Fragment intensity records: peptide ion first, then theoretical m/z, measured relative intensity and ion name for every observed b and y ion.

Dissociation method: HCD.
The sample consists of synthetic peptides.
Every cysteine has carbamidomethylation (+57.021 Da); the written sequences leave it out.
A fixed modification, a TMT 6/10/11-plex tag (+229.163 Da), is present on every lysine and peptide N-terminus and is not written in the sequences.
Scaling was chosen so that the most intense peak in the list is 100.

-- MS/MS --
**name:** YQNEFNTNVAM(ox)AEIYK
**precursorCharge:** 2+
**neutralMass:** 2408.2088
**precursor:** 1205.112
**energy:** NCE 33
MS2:
376.276 = 88 = y1
393.234 = 44 = b1
521.292 = 43 = b2
539.339 = 100 = y2
635.335 = 24 = b3
652.423 = 56 = y3
764.378 = 57 = b4
781.466 = 31 = y4
852.503 = 34 = y5
911.446 = 40 = b5
999.538 = 8 = y6
1025.489 = 36 = b6
1070.575 = 16 = y7
1126.537 = 20 = b7
1169.644 = 6 = y8
1240.580 = 29 = b8
1339.648 = 29 = b9
1410.685 = 21 = b10

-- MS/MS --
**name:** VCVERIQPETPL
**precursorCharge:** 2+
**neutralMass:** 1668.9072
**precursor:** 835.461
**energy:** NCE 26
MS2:
229.155 = 63 = y2
329.239 = 23 = b1
330.202 = 16 = y3
489.269 = 5 = b2
493.786 = 2 = b6(2+)
556.298 = 31 = y5
557.816 = 19 = b7(2+)
588.338 = 5 = b3
606.342 = 4 = b8(2+)
670.863 = 48 = b9(2+)
684.356 = 4 = y6
717.380 = 8 = b4
721.387 = 100 = b10(2+)
769.914 = 4 = b11(2+)
873.481 = 3 = b5
953.541 = 5 = y8
986.565 = 4 = b6
1114.624 = 22 = b7
1340.719 = 5 = b9
1341.683 = 11 = y11
1441.767 = 10 = b10

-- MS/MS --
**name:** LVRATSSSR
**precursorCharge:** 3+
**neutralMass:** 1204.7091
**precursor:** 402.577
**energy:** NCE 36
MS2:
175.119 = 99 = y1
218.611 = 5 = y4(2+)
262.151 = 21 = y2
299.716 = 49 = b3(2+)
343.254 = 86 = b1
349.183 = 42 = y3
382.704 = 8 = y7(2+)
385.758 = 8 = b5(2+)
429.274 = 17 = b6(2+)
432.238 = 25 = y8(2+)
436.215 = 100 = y4
442.323 = 57 = b2
472.790 = 30 = b7(2+)
516.306 = 49 = b8(2+)
537.263 = 67 = y5
608.300 = 64 = y6

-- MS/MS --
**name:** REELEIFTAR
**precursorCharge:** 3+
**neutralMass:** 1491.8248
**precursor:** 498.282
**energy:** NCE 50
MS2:
175.119 = 100 = y1
193.639 = 29 = b1(2+)
246.156 = 17 = y2
258.161 = 17 = b2(2+)
322.682 = 66 = b3(2+)
347.204 = 21 = y3
379.224 = 15 = b4(2+)
386.271 = 10 = b1
443.745 = 72 = b5(2+)
494.272 = 33 = y4
500.287 = 6 = b6(2+)
515.314 = 7 = b2
607.356 = 15 = y5
644.357 = 19 = b3
736.399 = 8 = y6
757.441 = 9 = b4
849.483 = 3 = y7
886.483 = 32 = b5
978.525 = 2 = y8
999.567 = 1 = b6
1107.568 = 2 = y9

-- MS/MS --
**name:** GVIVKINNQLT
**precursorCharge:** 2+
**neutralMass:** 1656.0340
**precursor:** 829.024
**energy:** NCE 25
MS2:
287.192 = 2 = b1
386.260 = 8 = b2
478.339 = 5 = b5(2+)
499.344 = 9 = b3
534.881 = 8 = b6(2+)
591.902 = 8 = b7(2+)
598.413 = 7 = b4
648.924 = 11 = b8(2+)
712.953 = 54 = b9(2+)
769.495 = 100 = b10(2+)
955.670 = 3 = b5
1059.636 = 6 = y7
1068.755 = 3 = b6
1158.704 = 4 = y8
1182.797 = 1 = b7
1271.788 = 5 = y9
1296.840 = 1 = b8

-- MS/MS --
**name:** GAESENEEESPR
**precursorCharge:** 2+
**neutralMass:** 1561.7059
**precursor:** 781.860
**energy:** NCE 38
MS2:
175.119 = 44 = y1
272.172 = 56 = y2
287.192 = 33 = b1
358.229 = 22 = b2
359.204 = 100 = y3
487.271 = 67 = b3
488.246 = 56 = y4
538.728 = 22 = y9(2+)
617.289 = 33 = y5
703.346 = 56 = b5
817.389 = 56 = b6
860.374 = 56 = y7
946.432 = 56 = b7
1075.474 = 56 = b8
1076.449 = 78 = y9
1205.492 = 33 = y10

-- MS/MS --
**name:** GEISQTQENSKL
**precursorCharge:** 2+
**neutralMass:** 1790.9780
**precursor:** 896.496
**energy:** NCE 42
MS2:
287.192 = 25 = b1
416.234 = 100 = b2
489.360 = 13 = y2
529.318 = 26 = b3
576.392 = 13 = y3
616.350 = 20 = b4
690.435 = 11 = y4
744.409 = 16 = b5
819.477 = 7 = y5
830.949 = 1 = b11(2+)
845.457 = 9 = b6
947.536 = 4 = y6
973.515 = 6 = b7
1048.584 = 4 = y7
1102.558 = 5 = b8
1176.642 = 1 = y8
1216.601 = 3 = b9
1263.674 = 3 = y9
1303.633 = 2 = b10

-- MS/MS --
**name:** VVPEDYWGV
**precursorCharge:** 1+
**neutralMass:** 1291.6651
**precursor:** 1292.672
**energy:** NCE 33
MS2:
329.239 = 77 = b1
361.187 = 2 = y3
428.307 = 100 = b2
525.360 = 1 = b3
654.402 = 9 = b4
769.429 = 59 = b5
865.373 = 11 = y7
932.493 = 18 = b6
964.441 = 3 = y8
1118.572 = 7 = b7
1175.593 = 4 = b8

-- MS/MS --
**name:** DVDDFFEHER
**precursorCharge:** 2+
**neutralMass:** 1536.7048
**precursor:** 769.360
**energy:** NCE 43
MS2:
175.119 = 73 = y1
304.162 = 14 = y2
345.197 = 43 = b1
441.220 = 28 = y3
444.266 = 10 = b2
559.292 = 29 = b3
570.263 = 7 = y4
674.319 = 100 = b4
717.331 = 7 = y5
821.388 = 39 = b5
864.400 = 36 = y6
968.456 = 21 = b6
979.427 = 14 = y7
1097.499 = 24 = b7
1193.522 = 13 = y9

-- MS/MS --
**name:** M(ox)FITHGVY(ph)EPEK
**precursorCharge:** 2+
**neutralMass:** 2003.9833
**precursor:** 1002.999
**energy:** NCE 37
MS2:
376.276 = 70 = y1
377.206 = 18 = b1
505.318 = 6 = y2
524.274 = 20 = b2
602.371 = 100 = y3
634.300 = 12 = y8(2+)
637.358 = 14 = b3
684.824 = 4 = y9(2+)
731.414 = 15 = y4
738.406 = 9 = b4
814.900 = 3 = y11(2+)
875.465 = 5 = b5
932.486 = 4 = b6
974.443 = 16 = y5
1031.555 = 2 = b7
1073.512 = 7 = y6
1130.533 = 33 = y7
1267.592 = 15 = y8
1368.640 = 10 = y9
1403.627 = 2 = b9
1481.724 = 3 = y10
1628.792 = 3 = y11

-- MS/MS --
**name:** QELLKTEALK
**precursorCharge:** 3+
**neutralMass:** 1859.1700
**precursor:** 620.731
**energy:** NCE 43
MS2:
358.229 = 67 = b1
376.276 = 85 = y1
487.271 = 100 = b2
489.360 = 34 = y2
535.852 = 18 = b5(2+)
560.397 = 46 = y3
574.376 = 14 = y6(2+)
586.376 = 10 = b6(2+)
600.355 = 65 = b3
630.918 = 13 = y7(2+)
650.897 = 35 = b7(2+)
686.416 = 25 = b8(2+)
687.460 = 16 = y8(2+)
689.440 = 24 = y4
713.440 = 37 = b4
742.958 = 11 = b9(2+)
751.982 = 19 = y9(2+)
790.487 = 43 = y5
1147.745 = 4 = y6
1300.788 = 3 = b7

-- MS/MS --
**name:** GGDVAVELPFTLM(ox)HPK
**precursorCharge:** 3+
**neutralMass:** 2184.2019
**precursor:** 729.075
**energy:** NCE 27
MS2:
305.697 = 2 = y3(2+)
459.240 = 1 = b3
473.328 = 10 = y2
486.281 = 2 = y6(2+)
608.341 = 4 = y8(2+)
610.387 = 3 = y3
629.346 = 1 = b5
664.884 = 1 = y9(2+)
728.414 = 2 = b6
729.405 = 100 = y10(2+)
757.423 = 1 = y4
856.948 = 1 = b14(2+)
857.457 = 5 = b7
970.541 = 4 = b8
971.555 = 2 = y6
1215.676 = 1 = y8

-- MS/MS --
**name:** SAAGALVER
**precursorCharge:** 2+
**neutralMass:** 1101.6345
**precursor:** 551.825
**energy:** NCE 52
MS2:
175.119 = 100 = y1
304.162 = 9 = y2
317.202 = 27 = b1
388.239 = 21 = b2
403.230 = 5 = y3
459.276 = 18 = b3
516.298 = 72 = b4
587.335 = 63 = b5
644.373 = 3 = y6
700.419 = 9 = b6
715.410 = 2 = y7
786.447 = 2 = y8

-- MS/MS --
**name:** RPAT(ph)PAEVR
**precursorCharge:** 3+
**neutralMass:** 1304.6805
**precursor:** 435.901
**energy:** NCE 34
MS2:
175.119 = 33 = y1
193.639 = 4 = b1(2+)
242.166 = 2 = b2(2+)
274.187 = 77 = y2
277.684 = 15 = b3(2+)
286.164 = 9 = y5(2+)
368.191 = 4 = b4(2+)
386.271 = 3 = b1
452.236 = 5 = b6(2+)
474.267 = 11 = y4
516.758 = 8 = b7(2+)
571.320 = 100 = y5